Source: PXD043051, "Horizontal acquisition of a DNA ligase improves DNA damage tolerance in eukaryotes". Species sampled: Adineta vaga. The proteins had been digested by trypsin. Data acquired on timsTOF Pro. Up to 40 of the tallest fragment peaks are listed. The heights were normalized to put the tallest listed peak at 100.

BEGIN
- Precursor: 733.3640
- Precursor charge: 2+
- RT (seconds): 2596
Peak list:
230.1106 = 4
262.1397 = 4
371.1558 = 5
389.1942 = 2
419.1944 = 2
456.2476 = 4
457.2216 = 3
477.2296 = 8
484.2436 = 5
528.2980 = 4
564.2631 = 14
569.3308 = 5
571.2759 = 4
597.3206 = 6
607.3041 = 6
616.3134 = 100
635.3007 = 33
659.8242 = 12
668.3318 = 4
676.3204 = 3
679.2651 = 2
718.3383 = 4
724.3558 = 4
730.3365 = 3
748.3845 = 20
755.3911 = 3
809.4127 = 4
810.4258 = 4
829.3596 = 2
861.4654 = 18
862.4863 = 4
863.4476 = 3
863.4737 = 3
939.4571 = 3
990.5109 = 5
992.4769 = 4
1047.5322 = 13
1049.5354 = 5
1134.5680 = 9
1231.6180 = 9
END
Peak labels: 262.1397 -> y2, 477.2296 -> y5, 564.2631 -> y6, 635.3007 -> y7, 748.3845 -> y8, 861.4654 -> y9, 990.5109 -> y10, 1047.5322 -> y11, 1134.5680 -> y12, 1231.6180 -> y13, 616.3134 -> y13^2, 659.8242 -> y14^2, 419.1944 -> b4, 718.3383 -> b7, 607.3041 -> y13-H2O^2, 724.3558 -> precursor-H2O^2, 371.1558 -> PSGE internal, 484.2436 -> PSGEL internal, 597.3206 -> PSGELL internal
Proposed peptides:
- FSPSGELLASGSADK (firm)
Chemical formula: C63H100N16O24; Error: +2.6 ppm; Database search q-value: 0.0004; Neutral mass: 1464.713 Da; Order not fixed by the main ion series: G11-A13, D14-K15